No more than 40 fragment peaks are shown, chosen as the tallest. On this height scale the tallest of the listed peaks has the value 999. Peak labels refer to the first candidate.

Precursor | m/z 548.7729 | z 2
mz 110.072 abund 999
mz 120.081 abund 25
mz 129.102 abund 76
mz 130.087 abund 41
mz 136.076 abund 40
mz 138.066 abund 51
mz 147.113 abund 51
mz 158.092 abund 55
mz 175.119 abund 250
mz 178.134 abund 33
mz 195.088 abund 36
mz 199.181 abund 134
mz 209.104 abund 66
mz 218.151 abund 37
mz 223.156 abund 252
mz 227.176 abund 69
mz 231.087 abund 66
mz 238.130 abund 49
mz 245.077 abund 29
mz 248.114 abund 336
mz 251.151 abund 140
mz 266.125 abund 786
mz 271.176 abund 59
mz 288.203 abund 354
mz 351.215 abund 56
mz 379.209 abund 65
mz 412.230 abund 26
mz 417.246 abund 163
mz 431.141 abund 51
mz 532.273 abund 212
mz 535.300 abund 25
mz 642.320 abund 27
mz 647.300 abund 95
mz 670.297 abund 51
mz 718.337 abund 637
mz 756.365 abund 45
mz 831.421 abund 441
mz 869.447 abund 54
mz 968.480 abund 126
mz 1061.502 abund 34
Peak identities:
175.12,y1
288.20,y2
417.25,y3
532.27,y4
647.30,y5
718.34,y6
831.42,y7
968.48,y8
266.13,b3
379.21,b4
158.09,y1-NH3
271.18,y2-NH3
248.11,b3-H2O
238.13,a3
351.22,a4
209.10,int(AH)
223.16,int(HI-CO)
245.08,int(DE)
251.15,int(HI)
431.14,int(ADDE)
110.07,H immonium
Interpretation: GAHIADDEIR
How sure: 99%
Lower-ranked matches: none found
Modified residues: none | Molecular formula: C45H73N15O17 | Mass error: +0.3 ppm | Intensity explained: 85%

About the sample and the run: Species in the dataset: Spodoptera frugiperda and Trichoplusia ni. Sample details: strain: Sf21; material: cells; extract: tryptic peptides, high pH reversed-phase prefractionated; method: MaxQuant Andromeda peak list, HCD FTMS. Protein digestion was performed with trypsin. Fragment peaks have been charge-reduced to 1+ wherever their charge could be determined.